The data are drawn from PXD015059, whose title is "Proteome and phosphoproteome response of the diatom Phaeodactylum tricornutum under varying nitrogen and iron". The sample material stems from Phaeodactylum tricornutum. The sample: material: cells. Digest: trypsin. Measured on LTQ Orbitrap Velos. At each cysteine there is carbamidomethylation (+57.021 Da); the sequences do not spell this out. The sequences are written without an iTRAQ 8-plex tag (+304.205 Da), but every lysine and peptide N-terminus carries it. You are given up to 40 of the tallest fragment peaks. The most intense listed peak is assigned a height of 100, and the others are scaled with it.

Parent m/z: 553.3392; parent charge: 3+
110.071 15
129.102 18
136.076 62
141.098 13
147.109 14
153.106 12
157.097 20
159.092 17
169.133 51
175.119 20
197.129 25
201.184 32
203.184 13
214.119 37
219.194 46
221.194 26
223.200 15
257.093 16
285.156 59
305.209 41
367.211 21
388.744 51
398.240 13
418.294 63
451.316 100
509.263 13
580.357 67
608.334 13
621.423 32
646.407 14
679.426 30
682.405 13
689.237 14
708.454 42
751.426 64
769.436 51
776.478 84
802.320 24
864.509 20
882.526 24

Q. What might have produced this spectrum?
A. LYTSLPVEK (99%)

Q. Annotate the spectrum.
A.
136.076: imm. Y
169.133: internal PV-CO
197.129: internal PV
305.209: tag ion
388.744: y4^2+
418.294: b1
451.316: y1
580.357: y2
679.426: y3
682.405: b3
751.426: b4-H2O
769.436: b4
776.478: y4
864.509: b5-H2O
882.526: b5

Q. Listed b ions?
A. b1, b3, b4 and b5.

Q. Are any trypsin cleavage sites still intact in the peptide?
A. None.